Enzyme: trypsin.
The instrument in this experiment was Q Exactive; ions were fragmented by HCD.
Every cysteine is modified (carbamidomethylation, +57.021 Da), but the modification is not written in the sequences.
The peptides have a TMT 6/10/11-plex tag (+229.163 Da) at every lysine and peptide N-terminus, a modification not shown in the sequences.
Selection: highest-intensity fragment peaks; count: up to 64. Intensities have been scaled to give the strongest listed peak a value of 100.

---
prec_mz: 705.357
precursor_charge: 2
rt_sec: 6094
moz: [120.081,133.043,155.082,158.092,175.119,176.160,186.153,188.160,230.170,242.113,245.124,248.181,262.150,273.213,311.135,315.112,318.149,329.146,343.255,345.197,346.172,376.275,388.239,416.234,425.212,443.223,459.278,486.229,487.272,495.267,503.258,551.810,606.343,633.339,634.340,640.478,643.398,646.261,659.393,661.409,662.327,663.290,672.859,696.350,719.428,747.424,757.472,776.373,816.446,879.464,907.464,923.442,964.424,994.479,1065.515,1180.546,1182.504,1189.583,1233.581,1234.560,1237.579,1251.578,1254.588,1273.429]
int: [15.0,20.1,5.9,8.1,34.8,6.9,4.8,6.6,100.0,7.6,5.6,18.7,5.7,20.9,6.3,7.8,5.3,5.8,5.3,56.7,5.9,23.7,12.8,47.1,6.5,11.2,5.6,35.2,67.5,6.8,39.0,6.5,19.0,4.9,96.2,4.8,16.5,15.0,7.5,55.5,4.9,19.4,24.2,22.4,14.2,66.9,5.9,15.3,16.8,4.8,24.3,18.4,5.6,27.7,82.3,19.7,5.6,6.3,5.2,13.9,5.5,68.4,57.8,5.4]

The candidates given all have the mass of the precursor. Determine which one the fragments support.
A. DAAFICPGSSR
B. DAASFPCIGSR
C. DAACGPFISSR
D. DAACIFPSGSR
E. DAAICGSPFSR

Answer: A
Count the b and y ions that match: 13 for A, 8 for B, 8 for C, 10 for D and 8 for E.

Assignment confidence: near certain
Fragment annotation: imm(F) = 120.081, imm(C(cam)) = 133.043, internal PG = 155.082, y1-NH3 = 158.092, y1 = 175.119, tag ion = 230.170, internal PGS = 242.113, y2-NH3 = 245.124, y2 = 262.150, internal CPG = 315.112, internal PGSS = 329.146, b1 = 345.197, a2 = 388.239, b2 = 416.234, a3 = 459.278, y5-NH3 = 486.229, b3 = 487.272, y5 = 503.258, a4 = 606.343, b4 = 634.340, y6-NH3 = 646.261, y6 = 663.290, prec-H2O 2+ = 696.350, a5 = 719.428, b5 = 747.424, y7 = 776.373, y8 = 923.442, y9 = 994.479, y10 = 1065.515